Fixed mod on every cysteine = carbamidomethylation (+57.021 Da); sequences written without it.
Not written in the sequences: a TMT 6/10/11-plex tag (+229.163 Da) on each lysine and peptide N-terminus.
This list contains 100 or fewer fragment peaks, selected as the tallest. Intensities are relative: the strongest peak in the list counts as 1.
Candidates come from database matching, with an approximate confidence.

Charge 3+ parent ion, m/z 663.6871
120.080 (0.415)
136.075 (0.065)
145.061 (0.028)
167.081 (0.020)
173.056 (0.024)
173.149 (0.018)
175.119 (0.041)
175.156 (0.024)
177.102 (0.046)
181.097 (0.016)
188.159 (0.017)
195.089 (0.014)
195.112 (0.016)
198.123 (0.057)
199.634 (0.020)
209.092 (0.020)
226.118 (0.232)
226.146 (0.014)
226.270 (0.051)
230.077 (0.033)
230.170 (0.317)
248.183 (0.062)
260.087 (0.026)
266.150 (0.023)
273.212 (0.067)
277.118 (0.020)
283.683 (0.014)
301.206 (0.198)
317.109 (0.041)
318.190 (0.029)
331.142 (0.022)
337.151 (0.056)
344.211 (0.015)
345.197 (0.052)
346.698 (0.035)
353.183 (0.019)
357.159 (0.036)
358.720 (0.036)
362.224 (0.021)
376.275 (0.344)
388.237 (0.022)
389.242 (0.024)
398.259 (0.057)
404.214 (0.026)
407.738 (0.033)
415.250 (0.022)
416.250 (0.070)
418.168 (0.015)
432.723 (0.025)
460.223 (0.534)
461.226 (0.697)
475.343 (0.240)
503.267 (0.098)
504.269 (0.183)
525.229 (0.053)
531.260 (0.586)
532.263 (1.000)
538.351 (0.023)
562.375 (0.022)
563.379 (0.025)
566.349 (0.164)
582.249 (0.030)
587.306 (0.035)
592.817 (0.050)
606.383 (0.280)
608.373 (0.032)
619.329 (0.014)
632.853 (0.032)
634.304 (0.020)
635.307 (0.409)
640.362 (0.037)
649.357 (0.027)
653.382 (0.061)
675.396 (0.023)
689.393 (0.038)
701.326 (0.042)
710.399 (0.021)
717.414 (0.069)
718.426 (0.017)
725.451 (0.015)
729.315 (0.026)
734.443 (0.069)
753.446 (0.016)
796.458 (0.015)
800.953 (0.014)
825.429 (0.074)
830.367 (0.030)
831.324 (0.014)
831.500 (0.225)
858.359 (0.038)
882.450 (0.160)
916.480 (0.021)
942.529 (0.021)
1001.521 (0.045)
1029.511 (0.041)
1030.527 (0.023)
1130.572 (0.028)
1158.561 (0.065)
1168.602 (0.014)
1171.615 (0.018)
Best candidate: APPASGDGFEPQMVK (99%)
PTMs: only the fixed ones
Chemical formula: C83[13C]8H143N19[15N]2O26S
Error: -2.4 ppm
Matched intensity: 38%
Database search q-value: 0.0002
Order taken from the database: P3-A4
Fragment assignments: {"120.08": "imm. F", "376.28": "y1", "230.17": "cleaved tag", "606.38": "y3", "475.34": "y2", "831.50": "y5", "301.21": "b1", "566.35": "b4", "882.45": "b8", "825.43": "b7", "416.25": "y5 2+", "717.41": "y4-NH3", "734.44": "y4", "273.21": "a1", "1158.56": "b10", "653.38": "b5", "398.26": "b2", "525.23": "int PPASGD", "1001.52": "a9", "317.11": "int SGDG", "1029.51": "b9", "357.16": "int PQM", "407.74": "y5-NH3 2+", "230.08": "int GDG", "1130.57": "a10", "260.09": "int SGD", "538.35": "a4", "266.15": "int PPA", "710.40": "b6", "942.53": "y6-H2O", "353.18": "int PPAS"}

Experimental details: Source species: Homo sapiens. Peptides were generated by digestion with trypsin. These are HCD spectra acquired on Orbitrap Fusion.